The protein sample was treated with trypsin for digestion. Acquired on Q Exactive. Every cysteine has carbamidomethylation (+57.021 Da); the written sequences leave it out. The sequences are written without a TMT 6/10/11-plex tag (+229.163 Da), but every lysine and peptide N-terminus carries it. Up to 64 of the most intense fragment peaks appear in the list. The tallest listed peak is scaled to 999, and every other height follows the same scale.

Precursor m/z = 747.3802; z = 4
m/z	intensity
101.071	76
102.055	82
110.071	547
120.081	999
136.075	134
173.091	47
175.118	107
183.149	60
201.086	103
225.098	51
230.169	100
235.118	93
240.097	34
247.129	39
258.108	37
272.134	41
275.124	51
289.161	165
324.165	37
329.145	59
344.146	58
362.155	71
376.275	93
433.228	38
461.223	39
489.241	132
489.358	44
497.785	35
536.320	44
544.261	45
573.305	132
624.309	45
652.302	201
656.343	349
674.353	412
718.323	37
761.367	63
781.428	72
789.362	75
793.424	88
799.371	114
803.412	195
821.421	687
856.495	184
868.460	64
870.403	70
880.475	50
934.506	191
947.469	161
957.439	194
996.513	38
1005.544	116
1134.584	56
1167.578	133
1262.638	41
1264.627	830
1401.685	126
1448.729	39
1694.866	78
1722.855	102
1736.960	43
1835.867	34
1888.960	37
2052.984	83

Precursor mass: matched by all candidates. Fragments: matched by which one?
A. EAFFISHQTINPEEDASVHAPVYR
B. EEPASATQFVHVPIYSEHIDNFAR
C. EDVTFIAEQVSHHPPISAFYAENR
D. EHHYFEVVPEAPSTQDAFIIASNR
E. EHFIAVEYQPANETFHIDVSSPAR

Answer C: EDVTFIAEQVSHHPPISAFYAENR.

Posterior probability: 99%
Annotated peaks: 101.07 = Imm-Q; 102.06 = Imm-E; 110.07 = Imm-H; 120.08 = Imm-F; 136.08 = Imm-Y; 173.09 = int AE-CO; 175.12 = y_1; 201.09 = int AE; 225.10 = int SH; 230.17 = intact tag; 235.12 = int HP; 240.10 = int EQ-H2O; 247.13 = int HH-CO; 258.11 = int EQ; 272.13 = y_2-NH3; 275.12 = int HH; 289.16 = y_2; 324.17 = int VSH; 329.15 = int AEQ; 344.15 = int SHH-H2O; 362.16 = int SHH; 461.22 = int VSHH; 489.24 = y_4; 573.31 = b_3; 624.31 = y_11-NH3++; 652.30 = y_5; 656.34 = b_4-H2O; 674.35 = b_4; 761.37 = y_13-NH3++; 793.42 = a_5; 799.37 = y_6; 803.41 = b_5-H2O; 821.42 = b_5; 870.40 = y_7; 934.51 = b_6; 957.44 = y_8; 1005.54 = b_7; 1134.58 = b_8; 1167.58 = y_10; 1262.64 = b_9; 1264.63 = y_11; 1401.69 = y_12; 1448.73 = b_11; 1694.87 = a_13; 1722.86 = b_13; 1835.87 = y_16-NH3; 2052.98 = y_18